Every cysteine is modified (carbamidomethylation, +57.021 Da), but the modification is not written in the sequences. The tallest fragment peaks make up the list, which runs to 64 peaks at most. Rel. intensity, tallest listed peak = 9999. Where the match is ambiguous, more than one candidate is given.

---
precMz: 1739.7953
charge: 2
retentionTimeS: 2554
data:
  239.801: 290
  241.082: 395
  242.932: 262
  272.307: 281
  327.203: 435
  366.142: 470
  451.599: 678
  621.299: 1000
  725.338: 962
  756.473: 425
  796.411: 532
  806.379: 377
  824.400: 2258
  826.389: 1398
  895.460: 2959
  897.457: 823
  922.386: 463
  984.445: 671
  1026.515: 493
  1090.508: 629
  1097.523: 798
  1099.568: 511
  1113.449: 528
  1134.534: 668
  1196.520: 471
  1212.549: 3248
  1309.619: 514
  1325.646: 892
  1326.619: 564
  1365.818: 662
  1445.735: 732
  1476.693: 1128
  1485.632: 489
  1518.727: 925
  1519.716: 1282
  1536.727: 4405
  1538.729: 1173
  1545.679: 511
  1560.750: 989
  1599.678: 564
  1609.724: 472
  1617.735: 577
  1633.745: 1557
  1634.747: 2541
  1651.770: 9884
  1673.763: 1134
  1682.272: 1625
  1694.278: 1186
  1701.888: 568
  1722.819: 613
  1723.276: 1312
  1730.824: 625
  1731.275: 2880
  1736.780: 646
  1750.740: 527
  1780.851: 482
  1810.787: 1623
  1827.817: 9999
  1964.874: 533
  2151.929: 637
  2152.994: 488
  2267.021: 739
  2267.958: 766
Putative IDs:
1. NVLTCHVCLDICNIDPSCSLGSWRPSFRD (prob. 90%)
PTMs: only the fixed ones
Chemical formula: C146H228N44O47S4
Theoretical neutral mass: 3477.5686 Da
Error: +2.1 ppm
Bonds covered: 10 of 28
Measured neutral mass: 3477.576 Da
Peptide ends: one end was not made by the enzyme
Stretches of unproven order: N1-L3, T4-H6, C12-N13, I14-D15, P16-R24, P25-D29
Ion assignments: 327.203 -> b3 | 621.299 -> y5 | 725.338 -> b6 | 796.411 -> a7 | 824.400 -> b7 | 826.389 -> y14²⁺ | 984.445 -> b8 | 1090.508 -> y9-NH3 | 1097.523 -> b9 | 1212.549 -> b10 | 1325.646 -> b11 | 1536.727 -> y13-H2O | 1599.678 -> b13 | 1633.745 -> y14-H2O | 1634.747 -> y14-NH3 | 1651.770 -> y14 | 1673.763 -> y28-H2O²⁺ | 1731.275 -> precursor-NH3²⁺ | 1810.787 -> b15-NH3 | 1827.817 -> b15 | 2267.021 -> y19

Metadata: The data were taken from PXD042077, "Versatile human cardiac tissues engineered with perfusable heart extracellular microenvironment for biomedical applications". Species of origin: Sus scrofa domesticus. Recorded for this sample: material: decellularized heart extracellular matrix hydrogel. Proteolysis was carried out with trypsin. Mass spectrometer: Q Exactive HF. Fragmentation method: HCD.